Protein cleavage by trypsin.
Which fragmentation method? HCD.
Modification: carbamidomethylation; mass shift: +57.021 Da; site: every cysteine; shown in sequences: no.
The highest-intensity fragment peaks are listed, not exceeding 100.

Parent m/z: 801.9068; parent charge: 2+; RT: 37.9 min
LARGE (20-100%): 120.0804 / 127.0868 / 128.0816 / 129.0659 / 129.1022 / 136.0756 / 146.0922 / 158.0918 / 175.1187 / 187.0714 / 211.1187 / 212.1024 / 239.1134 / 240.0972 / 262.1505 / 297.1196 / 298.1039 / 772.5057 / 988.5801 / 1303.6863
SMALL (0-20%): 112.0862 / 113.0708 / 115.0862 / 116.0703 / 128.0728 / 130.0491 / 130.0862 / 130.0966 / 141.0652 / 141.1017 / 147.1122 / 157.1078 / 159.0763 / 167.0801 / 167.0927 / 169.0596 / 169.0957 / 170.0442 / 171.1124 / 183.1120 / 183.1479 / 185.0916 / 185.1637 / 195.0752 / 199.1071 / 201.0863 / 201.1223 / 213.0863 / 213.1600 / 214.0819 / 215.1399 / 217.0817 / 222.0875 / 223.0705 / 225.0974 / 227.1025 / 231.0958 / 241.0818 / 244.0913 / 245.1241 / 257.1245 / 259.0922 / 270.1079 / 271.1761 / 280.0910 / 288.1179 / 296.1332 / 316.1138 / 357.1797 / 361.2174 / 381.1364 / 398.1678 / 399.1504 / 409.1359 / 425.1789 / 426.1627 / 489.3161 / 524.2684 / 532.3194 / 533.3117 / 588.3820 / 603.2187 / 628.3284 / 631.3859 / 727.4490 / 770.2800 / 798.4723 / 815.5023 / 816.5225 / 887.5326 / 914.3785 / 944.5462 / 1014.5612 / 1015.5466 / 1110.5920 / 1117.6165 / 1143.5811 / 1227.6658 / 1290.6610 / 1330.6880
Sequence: no peptide assigned
Precursor neutral mass: 1601.799 Da